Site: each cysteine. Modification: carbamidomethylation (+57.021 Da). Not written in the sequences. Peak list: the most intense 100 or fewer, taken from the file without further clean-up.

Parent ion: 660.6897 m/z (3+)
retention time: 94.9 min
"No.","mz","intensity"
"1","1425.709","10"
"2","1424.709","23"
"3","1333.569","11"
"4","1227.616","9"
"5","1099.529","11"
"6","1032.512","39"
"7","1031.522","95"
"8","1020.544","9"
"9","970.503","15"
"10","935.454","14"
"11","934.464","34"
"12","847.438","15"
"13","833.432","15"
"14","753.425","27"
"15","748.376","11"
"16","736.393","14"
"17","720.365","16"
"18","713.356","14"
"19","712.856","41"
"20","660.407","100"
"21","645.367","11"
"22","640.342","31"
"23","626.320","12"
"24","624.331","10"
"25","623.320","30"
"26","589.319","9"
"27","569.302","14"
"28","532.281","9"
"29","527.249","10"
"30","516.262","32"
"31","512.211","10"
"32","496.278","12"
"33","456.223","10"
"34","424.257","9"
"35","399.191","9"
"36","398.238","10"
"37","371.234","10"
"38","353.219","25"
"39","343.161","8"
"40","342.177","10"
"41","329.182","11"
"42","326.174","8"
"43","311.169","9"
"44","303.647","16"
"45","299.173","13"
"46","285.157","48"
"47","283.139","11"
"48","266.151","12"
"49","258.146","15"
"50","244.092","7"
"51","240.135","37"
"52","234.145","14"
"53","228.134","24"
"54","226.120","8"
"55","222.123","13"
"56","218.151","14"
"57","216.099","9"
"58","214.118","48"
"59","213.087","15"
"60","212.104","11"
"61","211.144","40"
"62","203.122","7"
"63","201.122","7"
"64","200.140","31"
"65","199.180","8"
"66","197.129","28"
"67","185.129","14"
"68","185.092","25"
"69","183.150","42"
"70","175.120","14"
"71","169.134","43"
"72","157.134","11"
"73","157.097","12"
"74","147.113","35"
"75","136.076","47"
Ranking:
  NINNIAIPVPSVDQVMQK, 98%
Formula: C86H146N24O27S | Theoretical neutral mass: 1979.0510 Da | Error: -1.9 ppm | Protein match: LPXTG cell wall anchor domain-containing protein (IGS65_002790, A0AAX1K404) | Neutral mass: 1979.047 Da
What each peak is: 1031.522 y9, 147.113 y1, 934.464 y8, 516.262 y9^2, 200.140 a2, 640.342 b6, 623.320 b6-NH3, 753.425 b7, 228.134 b2, 258.146 y2-NH3, 847.438 y7, 569.302 b5, 736.393 b7-NH3, 299.173 NIA internal, 748.376 y6, 456.223 b4, 527.249 PSVDQ internal, 342.177 b3, 399.191 PSVD internal, 343.161 VDQ internal

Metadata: organism=Streptococcus mutans serotype C. Sample conditions: material: cytoplasmic membrane; medium: Terleckyj defined medium; genotype: srtA deletion. Peptides were generated by digestion with trypsin. For these measurements the instrument was Q Exactive HF.